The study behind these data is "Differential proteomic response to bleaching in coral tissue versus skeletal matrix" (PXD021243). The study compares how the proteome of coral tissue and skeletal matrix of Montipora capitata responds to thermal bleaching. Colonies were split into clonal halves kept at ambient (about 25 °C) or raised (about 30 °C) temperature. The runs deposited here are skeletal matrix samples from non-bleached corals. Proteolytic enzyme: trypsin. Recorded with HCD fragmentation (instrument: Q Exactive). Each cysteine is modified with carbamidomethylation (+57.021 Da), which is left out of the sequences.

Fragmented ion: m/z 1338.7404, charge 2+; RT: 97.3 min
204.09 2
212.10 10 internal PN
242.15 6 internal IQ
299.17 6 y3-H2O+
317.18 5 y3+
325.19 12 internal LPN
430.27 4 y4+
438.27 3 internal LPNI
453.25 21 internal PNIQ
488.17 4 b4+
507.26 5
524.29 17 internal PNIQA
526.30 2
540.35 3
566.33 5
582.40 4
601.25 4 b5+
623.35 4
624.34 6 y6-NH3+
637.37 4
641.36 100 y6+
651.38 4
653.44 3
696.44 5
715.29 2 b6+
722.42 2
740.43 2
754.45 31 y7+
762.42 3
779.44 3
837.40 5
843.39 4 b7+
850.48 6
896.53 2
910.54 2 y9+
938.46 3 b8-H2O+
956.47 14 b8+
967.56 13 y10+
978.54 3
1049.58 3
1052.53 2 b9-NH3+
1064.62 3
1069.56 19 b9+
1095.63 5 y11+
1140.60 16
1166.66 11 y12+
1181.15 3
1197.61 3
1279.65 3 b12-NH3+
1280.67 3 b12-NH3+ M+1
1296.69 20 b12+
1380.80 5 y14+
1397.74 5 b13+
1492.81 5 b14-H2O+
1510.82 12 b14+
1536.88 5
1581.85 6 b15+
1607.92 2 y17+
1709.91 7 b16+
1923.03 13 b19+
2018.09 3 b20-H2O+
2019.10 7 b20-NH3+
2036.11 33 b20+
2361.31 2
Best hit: NDEELNKLLGGITIAQGGVLPNIQAV, confident
Modified residues: none; Elemental formula: C117H198N32O39; Theoretical neutral mass: 2675.4494 Da; Precursor mass error: +6.3 ppm; Share of listed intensity explained: 81%; Bond coverage: 16 of 25; Observed mass: 2675.466 Da; Cleavage: one end was not made by the enzyme